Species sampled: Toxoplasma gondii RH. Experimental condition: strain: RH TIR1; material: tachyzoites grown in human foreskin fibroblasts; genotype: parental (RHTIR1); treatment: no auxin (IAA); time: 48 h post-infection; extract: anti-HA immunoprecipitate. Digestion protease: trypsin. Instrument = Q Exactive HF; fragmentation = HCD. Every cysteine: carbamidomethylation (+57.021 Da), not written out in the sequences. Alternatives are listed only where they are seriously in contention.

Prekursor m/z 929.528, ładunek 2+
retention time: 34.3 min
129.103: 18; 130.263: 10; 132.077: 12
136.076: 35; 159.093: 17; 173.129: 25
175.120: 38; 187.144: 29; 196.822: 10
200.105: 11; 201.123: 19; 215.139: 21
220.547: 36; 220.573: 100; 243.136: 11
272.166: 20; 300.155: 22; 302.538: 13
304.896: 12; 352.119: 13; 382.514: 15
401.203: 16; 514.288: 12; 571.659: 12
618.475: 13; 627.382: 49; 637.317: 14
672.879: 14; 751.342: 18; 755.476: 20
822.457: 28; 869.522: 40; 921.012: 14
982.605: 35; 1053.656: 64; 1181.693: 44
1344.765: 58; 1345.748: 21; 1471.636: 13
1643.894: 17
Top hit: TLGELYQALNKPEIIR (confident, 99%)
Elemental formula: C84H140N22O25; Explained intensity: 52%; Cleavages seen: 9 of 15; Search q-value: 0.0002; Observed mass: 1857.041 Da; Stretches of unproven order: T1-L2, G3-E4, Q7-A8, P12-I15
Identified fragments: 175.120 (y1); 627.382 (y5); 755.476 (y6); 869.522 (y7); 982.605 (y8); 1181.693 (y10); 1344.765 (y11); 672.879 (y11 2+); 1643.894 (y14); 822.457 (y14 2+); 215.139 (b2); 401.203 (b4); 514.288 (b5); 187.144 (a2); 921.012 (prec-NH3 2+); 200.105 (int. QA); 243.136 (int. EL); 300.155 (int. LGE); 136.076 (immonium Y)